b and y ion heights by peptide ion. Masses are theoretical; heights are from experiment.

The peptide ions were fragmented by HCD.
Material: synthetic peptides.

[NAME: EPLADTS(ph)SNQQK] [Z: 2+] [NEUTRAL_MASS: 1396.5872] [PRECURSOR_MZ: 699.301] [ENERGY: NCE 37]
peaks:
147.113 ... 62 y1 / 227.103 ... 58 b2 / 275.171 ... 67 y2 / 403.230 ... 29 y3
517.273 ... 100 y4 / 987.378 ... 34 y8 / 1058.415 ... 50 y9

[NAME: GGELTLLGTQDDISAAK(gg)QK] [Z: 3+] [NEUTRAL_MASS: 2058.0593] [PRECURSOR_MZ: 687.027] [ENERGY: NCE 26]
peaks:
115.050 ... 15 b2 / 147.113 ... 12 y1 / 244.093 ... 46 b3 / 275.171 ... 12 y2
357.177 ... 19 b4 / 373.711 ... 7 y6²⁺ / 458.225 ... 24 b5 / 517.309 ... 20 y3
571.309 ... 26 b6 / 588.346 ... 33 y4 / 659.383 ... 25 y5 / 659.833 ... 16 y11²⁺
684.393 ... 22 b7 / 688.344 ... 97 y12²⁺ / 741.414 ... 6 b8 / 744.886 ... 99 y13²⁺
746.416 ... 100 y6 / 801.428 ... 58 y14²⁺ / 851.952 ... 74 y15²⁺ / 859.500 ... 18 y7
908.494 ... 24 y16²⁺ / 974.527 ... 16 y8 / 1089.553 ... 32 y9 / 1200.574 ... 13 b12
1217.612 ... 12 y10 / 1375.681 ... 10 y12

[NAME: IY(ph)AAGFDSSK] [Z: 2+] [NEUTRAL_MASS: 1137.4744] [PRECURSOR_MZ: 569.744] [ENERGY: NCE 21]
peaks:
147.113 ... 7 y1 / 234.145 ... 5 y2 / 321.177 ... 18 y3 / 357.121 ... 90 b2
428.158 ... 30 b3 / 436.204 ... 10 y4 / 499.195 ... 31 b4 / 513.202 ... 1 y9²⁺
556.217 ... 6 b5 / 583.272 ... 9 y5 / 640.294 ... 44 y6 / 703.285 ... 7 b6
711.331 ... 32 y7 / 782.368 ... 100 y8 / 818.312 ... 9 b7 / 905.344 ... 3 b8
992.376 ... 1 b9 / 1025.398 ... 41 y9

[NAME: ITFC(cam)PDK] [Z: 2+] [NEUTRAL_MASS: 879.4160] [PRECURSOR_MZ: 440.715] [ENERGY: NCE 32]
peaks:
147.113 ... 14 y1 / 215.139 ... 17 b2 / 262.140 ... 11 y2 / 359.193 ... 100 y3
519.223 ... 26 y4 / 666.292 ... 38 y5 / 767.339 ... 78 y6

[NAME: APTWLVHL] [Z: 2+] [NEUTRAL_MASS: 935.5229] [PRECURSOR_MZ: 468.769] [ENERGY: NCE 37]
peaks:
132.102 ... 2 y1 / 169.097 ... 15 b2 / 269.161 ... 100 y2 / 368.229 ... 21 y3
433.250 ... 4 y7²⁺ / 481.313 ... 12 y4 / 667.393 ... 11 y5 / 768.440 ... 11 y6

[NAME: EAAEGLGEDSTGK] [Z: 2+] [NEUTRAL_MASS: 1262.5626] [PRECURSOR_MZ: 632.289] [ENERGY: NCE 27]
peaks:
147.113 ... 2 y1 / 201.087 ... 39 b2 / 204.134 ... 6 y2 / 272.124 ... 12 b3
305.182 ... 4 y3 / 392.214 ... 6 y4 / 401.167 ... 8 b4 / 403.698 ... 1 y8²⁺
458.188 ... 4 b5 / 496.730 ... 4 y10²⁺ / 507.241 ... 12 y5 / 532.249 ... 10 y11²⁺
567.767 ... 1 y12²⁺ / 571.272 ... 6 b6 / 636.284 ... 10 y6 / 693.305 ... 100 y7
806.389 ... 18 y8 / 863.411 ... 79 y9 / 992.453 ... 26 y10 / 1063.490 ... 22 y11
1134.527 ... 1 y12

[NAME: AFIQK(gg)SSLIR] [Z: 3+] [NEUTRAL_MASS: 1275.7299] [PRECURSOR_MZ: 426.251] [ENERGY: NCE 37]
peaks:
175.119 ... 49 y1 / 219.113 ... 27 b2 / 288.203 ... 26 y2 / 332.197 ... 4 b3
401.287 ... 21 y3 / 488.319 ... 43 y4 / 575.351 ... 100 y5 / 817.489 ... 29 y6
945.548 ... 11 y7

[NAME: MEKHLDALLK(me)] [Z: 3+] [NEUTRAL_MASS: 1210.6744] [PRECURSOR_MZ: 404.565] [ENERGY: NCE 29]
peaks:
161.128 ... 33 y1 / 261.090 ... 7 b2 / 263.626 ... 3 b4²⁺ / 274.213 ... 25 y2
320.168 ... 1 b5²⁺ / 343.726 ... 1 y6²⁺ / 377.681 ... 8 b6²⁺ / 387.297 ... 14 y3
389.185 ... 2 b3 / 412.255 ... 100 y7²⁺ / 413.200 ... 2 b7²⁺ / 458.334 ... 50 y4
476.303 ... 18 y8²⁺ / 526.244 ... 6 b4 / 540.824 ... 28 y9²⁺ / 573.361 ... 70 y5
686.445 ... 53 y6 / 823.504 ... 39 y7 / 825.392 ... 1 b7 / 938.476 ... 1 b8

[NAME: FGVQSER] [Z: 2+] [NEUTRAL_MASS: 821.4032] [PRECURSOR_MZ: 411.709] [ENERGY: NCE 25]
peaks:
175.119 ... 7 y1 / 205.097 ... 41 b2 / 260.130 ... 3 y4²⁺ / 304.166 ... 14 b3
309.664 ... 16 y5²⁺ / 391.194 ... 42 y3 / 432.224 ... 3 b4 / 519.256 ... 88 b5
618.321 ... 40 y5 / 675.342 ... 100 y6

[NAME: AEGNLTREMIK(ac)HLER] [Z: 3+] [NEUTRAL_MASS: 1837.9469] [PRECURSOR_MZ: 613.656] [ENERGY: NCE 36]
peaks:
175.119 ... 19 y1 / 201.087 ... 17 b2 / 277.656 ... 5 y4²⁺ / 304.162 ... 7 y2
362.709 ... 2 y5²⁺ / 417.246 ... 9 y3 / 554.305 ... 21 y4 / 627.343 ... 2 y9²⁺
677.867 ... 18 y10²⁺ / 724.410 ... 15 y5 / 734.409 ... 16 y11²⁺ / 791.430 ... 14 y12²⁺
819.941 ... 100 y13²⁺ / 837.494 ... 6 y6 / 884.462 ... 23 y14²⁺ / 968.535 ... 2 y7
1097.577 ... 6 y8 / 1115.551 ... 3 b10

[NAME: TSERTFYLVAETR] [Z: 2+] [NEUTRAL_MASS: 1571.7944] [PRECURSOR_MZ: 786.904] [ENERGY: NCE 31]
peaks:
175.119 ... 27 y1 / 189.087 ... 5 b2 / 276.167 ... 100 y2 / 405.209 ... 4 y3
474.231 ... 11 b4 / 476.246 ... 9 y4 / 499.751 ... 5 b8²⁺ / 549.285 ... 5 b9²⁺
575.315 ... 12 y5 / 584.803 ... 2 b10²⁺ / 628.343 ... 34 y10²⁺ / 688.399 ... 12 y6
692.865 ... 5 y11²⁺ / 722.347 ... 2 b6 / 736.381 ... 4 y12²⁺ / 851.462 ... 12 y7
885.410 ... 4 b7 / 998.531 ... 25 y8 / 1097.563 ... 11 b9 / 1099.578 ... 20 y9
1168.600 ... 7 b10 / 1297.642 ... 46 b11 / 1398.690 ... 5 b12

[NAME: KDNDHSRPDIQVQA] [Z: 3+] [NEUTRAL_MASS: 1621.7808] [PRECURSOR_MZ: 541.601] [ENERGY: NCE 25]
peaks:
218.114 ... 13 y2 / 317.182 ... 3 y3 / 473.199 ... 3 b4 / 533.239 ... 5 b9²⁺
589.781 ... 9 b10²⁺ / 653.810 ... 100 b11²⁺ / 690.337 ... 1 y12²⁺ / 703.345 ... 93 b12²⁺
767.374 ... 19 b13²⁺

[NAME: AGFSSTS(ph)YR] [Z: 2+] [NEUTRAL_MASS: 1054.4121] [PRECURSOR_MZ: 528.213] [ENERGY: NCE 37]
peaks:
129.066 ... 35 b2 / 175.119 ... 100 y1 / 276.134 ... 14 b3 / 338.182 ... 65 y2
363.166 ... 8 b4 / 505.181 ... 10 y3 / 551.246 ... 72 b6 / 693.260 ... 21 y5
780.292 ... 38 y6

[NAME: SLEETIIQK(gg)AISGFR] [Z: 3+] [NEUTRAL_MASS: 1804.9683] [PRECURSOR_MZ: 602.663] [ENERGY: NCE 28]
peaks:
175.119 ... 4 y1 / 201.123 ... 42 b2 / 290.166 ... 2 y5²⁺ / 322.187 ... 2 y2
330.166 ... 9 b3 / 379.209 ... 16 y3 / 446.754 ... 17 y7²⁺ / 459.209 ... 5 b4
466.241 ... 49 y4 / 510.783 ... 14 y8²⁺ / 560.256 ... 6 b5 / 567.325 ... 29 y9²⁺
578.814 ... 4 b9²⁺ / 579.325 ... 37 y5 / 614.333 ... 2 b10²⁺ / 623.867 ... 11 y10²⁺
650.362 ... 29 y6 / 673.340 ... 7 b6 / 674.391 ... 23 y11²⁺ / 738.912 ... 28 y12²⁺
786.424 ... 4 b7 / 803.433 ... 100 y13²⁺ / 859.975 ... 2 y14²⁺ / 892.500 ... 15 y7
914.483 ... 2 b8 / 1020.559 ... 16 y8 / 1133.643 ... 12 y9 / 1227.658 ... 5 b10
1246.727 ... 1 y10